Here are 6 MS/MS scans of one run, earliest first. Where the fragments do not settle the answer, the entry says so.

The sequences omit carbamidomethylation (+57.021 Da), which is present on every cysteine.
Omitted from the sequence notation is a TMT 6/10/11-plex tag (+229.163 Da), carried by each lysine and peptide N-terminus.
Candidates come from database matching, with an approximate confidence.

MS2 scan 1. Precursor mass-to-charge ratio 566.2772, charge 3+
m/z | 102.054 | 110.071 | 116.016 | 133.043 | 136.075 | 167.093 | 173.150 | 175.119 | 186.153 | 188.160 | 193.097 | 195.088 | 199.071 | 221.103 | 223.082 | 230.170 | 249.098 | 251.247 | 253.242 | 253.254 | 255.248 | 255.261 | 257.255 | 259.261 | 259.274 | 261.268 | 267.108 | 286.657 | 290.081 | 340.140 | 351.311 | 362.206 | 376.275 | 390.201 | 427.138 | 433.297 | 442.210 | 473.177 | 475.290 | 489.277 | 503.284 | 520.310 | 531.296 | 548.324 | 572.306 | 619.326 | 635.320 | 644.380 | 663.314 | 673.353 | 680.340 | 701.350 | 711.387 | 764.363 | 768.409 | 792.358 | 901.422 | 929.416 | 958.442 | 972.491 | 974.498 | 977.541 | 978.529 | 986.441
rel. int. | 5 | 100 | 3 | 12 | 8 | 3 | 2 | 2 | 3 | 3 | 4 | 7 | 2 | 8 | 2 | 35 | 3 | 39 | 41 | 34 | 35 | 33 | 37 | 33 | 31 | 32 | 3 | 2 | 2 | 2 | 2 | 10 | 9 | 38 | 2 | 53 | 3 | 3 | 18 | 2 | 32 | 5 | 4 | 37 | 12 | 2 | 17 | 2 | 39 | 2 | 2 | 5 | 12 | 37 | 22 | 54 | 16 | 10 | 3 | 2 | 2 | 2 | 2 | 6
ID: CICEHGYN(+0.98)GK (very strong)
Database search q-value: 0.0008
Annotation:
102.054  imm E
110.071  imm H
133.043  imm C(cam)
136.075  imm Y
167.093  internal HG-CO
195.088  internal HG
230.170  whole tag
249.098  internal EH-H2O
267.108  internal EH
290.081  internal CE
362.206  a(1)
376.275  y(1)
390.201  b(1)
427.138  internal CEH
433.297  y(2)
473.177  internal HGYN(+0.98)
475.290  a(2)
503.284  b(2)
531.296  y(3)-NH3
548.324  y(3)
635.320  a(3)
663.314  b(3)
711.387  y(4)
764.363  a(4)
768.409  y(5)
792.358  b(4)
901.422  a(5)
929.416  b(5)
958.442  a(6)
986.441  b(6)

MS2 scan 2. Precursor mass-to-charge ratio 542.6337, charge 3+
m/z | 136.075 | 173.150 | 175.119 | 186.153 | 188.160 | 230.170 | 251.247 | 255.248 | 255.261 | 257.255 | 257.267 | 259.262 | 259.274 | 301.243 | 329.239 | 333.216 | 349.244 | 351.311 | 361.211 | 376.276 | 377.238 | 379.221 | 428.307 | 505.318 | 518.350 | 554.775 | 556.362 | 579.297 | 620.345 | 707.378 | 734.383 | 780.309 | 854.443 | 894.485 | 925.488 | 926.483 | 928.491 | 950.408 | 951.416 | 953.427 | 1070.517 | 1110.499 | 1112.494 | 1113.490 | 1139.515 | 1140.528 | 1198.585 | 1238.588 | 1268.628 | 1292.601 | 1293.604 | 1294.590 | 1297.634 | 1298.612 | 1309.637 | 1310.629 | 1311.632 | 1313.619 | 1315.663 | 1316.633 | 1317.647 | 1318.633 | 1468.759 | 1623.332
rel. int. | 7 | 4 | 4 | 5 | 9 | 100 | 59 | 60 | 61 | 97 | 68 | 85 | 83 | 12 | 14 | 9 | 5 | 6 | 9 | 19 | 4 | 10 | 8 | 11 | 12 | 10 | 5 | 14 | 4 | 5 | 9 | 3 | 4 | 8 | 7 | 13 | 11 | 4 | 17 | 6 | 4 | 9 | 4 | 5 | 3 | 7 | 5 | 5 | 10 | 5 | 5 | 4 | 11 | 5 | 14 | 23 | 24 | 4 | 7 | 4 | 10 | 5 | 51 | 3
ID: VVQASGEADAAK and a sodium ion in place of a proton (+21.982 Da), position not fixed by the fragments (very weak)
Annotation:
230.170  whole tag
301.243  a(1)
329.239  b(1)
376.276  y(1)
428.307  b(2)
518.350  y(3)
556.362  b(3)
1198.585  y(10)

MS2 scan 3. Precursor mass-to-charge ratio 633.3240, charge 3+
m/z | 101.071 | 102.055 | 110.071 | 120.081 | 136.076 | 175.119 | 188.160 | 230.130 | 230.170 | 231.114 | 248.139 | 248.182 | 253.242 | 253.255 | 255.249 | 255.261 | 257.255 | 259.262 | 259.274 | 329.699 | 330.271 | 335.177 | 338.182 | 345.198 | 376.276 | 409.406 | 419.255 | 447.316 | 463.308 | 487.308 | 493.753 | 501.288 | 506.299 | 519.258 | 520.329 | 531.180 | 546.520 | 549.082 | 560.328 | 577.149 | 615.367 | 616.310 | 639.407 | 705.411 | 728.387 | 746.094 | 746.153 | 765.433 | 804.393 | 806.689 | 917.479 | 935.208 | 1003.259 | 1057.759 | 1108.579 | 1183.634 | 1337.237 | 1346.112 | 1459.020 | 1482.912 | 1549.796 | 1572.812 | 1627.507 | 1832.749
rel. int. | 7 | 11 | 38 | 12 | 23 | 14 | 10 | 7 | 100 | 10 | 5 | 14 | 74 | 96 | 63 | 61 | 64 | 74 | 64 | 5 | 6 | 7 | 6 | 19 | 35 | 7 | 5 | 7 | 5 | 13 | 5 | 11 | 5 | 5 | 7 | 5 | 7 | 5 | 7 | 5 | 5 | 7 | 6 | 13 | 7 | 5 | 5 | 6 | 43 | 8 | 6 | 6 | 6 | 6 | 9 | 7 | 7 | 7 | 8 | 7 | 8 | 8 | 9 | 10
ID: N(+0.98)GVSTDIEM(+15.99)ANSGK (moderate)
Annotation:
102.055  imm E
230.170  whole tag
345.198  b(1)
376.276  y(1)
501.288  b(3)
520.329  y(3)
705.411  y(5)
804.393  b(6)
917.479  b(7)

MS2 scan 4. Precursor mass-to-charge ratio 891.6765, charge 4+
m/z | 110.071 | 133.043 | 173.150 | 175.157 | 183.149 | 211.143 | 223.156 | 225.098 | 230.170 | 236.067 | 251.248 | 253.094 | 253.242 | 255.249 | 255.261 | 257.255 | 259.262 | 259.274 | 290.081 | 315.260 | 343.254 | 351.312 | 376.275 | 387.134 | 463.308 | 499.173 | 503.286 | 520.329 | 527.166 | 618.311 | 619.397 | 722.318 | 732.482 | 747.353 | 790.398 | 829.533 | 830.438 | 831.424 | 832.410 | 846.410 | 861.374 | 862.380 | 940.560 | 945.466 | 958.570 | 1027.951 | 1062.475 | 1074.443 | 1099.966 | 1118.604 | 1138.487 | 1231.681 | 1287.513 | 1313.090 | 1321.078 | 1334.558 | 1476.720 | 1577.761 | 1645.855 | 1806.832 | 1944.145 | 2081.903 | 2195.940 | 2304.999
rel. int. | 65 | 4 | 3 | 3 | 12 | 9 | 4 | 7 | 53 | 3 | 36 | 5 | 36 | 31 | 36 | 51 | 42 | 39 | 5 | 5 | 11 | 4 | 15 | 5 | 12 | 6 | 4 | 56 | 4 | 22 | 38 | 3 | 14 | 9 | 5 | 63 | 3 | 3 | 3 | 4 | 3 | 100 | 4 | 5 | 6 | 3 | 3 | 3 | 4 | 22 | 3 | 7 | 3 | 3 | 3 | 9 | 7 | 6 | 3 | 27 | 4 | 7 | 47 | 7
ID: LCDEDPCKTNN(+0.98)GGCDHICEPLVGSK (strong)
Annotation:
110.071  imm H
133.043  imm C(cam)
183.149  internal PL-CO
211.143  internal PL
225.098  internal DH-CO
230.170  whole tag
253.094  internal DH
290.081  internal CE
315.260  a(1)
343.254  b(1)
376.275  y(1)
387.134  internal CEP
463.308  y(2)
503.286  b(2)
520.329  y(3)
618.311  b(3)
619.397  y(4)
732.482  y(5)
747.353  b(4)
829.533  y(6)
830.438  internal PCKTN
846.410  b(10) 2+
862.380  b(5)
940.560  y(7)-H2O
945.466  internal PCKTNN(+0.98)
958.570  y(7)
1118.604  y(8)
1231.681  y(9)
1476.720  b(8)
1577.761  b(9)
1806.832  b(11)
2195.940  b(15)

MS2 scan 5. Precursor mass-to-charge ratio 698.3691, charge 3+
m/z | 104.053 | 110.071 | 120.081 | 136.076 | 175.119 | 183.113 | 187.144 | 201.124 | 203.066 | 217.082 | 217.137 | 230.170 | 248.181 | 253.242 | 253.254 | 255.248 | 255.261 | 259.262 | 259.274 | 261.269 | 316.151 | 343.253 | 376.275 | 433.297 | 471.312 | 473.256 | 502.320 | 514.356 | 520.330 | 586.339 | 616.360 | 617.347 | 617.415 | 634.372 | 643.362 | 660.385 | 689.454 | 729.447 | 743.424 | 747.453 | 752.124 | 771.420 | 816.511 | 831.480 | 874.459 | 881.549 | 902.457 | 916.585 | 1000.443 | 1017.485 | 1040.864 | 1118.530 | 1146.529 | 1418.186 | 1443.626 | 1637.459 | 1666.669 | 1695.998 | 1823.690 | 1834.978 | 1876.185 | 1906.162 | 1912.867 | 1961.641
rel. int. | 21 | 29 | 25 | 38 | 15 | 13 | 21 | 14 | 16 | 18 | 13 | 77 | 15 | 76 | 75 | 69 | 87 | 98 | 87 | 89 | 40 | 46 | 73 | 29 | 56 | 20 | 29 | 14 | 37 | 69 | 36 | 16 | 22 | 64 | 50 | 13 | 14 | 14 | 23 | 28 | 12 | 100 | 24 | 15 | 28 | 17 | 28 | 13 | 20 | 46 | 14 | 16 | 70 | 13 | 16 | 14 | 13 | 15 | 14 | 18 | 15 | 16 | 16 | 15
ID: LQN(+0.98)GQMN(+0.98)EVTLNSGK (very strong)
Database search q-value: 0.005
Annotation:
104.053  imm M
230.170  whole tag
343.253  b(1)
376.275  y(1)
433.297  y(2)
471.312  b(2)
502.320  y(3)-H2O
520.330  y(3)
586.339  b(3)
616.360  y(4)-H2O
617.347  y(4)-NH3
634.372  y(4)
643.362  b(4)
729.447  y(5)-H2O
743.424  a(5)
747.453  y(5)
771.420  b(5)
831.480  y(6)-NH3
874.459  a(6)
902.457  b(6)
1017.485  b(7)
1118.530  a(8)
1146.529  b(8)

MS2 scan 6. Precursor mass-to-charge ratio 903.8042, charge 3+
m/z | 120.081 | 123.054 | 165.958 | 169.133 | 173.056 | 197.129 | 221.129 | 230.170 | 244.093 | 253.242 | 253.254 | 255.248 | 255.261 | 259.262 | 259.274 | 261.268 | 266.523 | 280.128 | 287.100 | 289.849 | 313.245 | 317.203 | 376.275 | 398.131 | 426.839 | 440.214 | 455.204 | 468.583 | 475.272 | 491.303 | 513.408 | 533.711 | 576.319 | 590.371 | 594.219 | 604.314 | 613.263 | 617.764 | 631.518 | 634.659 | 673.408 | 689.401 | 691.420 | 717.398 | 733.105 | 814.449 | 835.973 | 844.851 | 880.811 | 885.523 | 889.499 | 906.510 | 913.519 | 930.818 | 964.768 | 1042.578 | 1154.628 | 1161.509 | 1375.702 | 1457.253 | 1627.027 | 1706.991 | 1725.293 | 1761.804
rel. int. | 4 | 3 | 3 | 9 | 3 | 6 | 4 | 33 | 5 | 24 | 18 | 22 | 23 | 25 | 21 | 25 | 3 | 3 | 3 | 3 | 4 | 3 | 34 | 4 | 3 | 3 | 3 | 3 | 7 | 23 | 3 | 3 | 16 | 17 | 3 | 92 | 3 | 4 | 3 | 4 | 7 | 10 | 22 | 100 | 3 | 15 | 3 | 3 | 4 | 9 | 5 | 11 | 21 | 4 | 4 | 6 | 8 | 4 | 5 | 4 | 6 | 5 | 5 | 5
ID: STGELPVQDGDNLTFSQTVDK (very strong)
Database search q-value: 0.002
Annotation:
120.081  imm F
169.133  internal PV-CO
173.056  internal DG
197.129  internal PV
230.170  whole tag
244.093  internal QD
287.100  internal GDN
317.203  b(1)
376.275  y(1)
440.214  internal PVQD
475.272  b(3)
491.303  y(2)
576.319  a(4)
590.371  y(3)
604.314  b(4)
673.408  y(4)-H2O
689.401  a(5)
691.420  y(4)
717.398  b(5)
814.449  b(6)
885.523  a(7)
906.510  y(6)
913.519  b(7)
1154.628  y(8)

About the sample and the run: Source species: Mytilus galloprovincialis. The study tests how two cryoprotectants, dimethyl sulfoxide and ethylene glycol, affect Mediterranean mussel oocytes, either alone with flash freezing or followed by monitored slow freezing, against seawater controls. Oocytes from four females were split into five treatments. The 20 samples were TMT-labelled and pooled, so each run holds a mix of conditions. Protease used: trypsin. Analysis was carried out on LTQ Orbitrap Elite.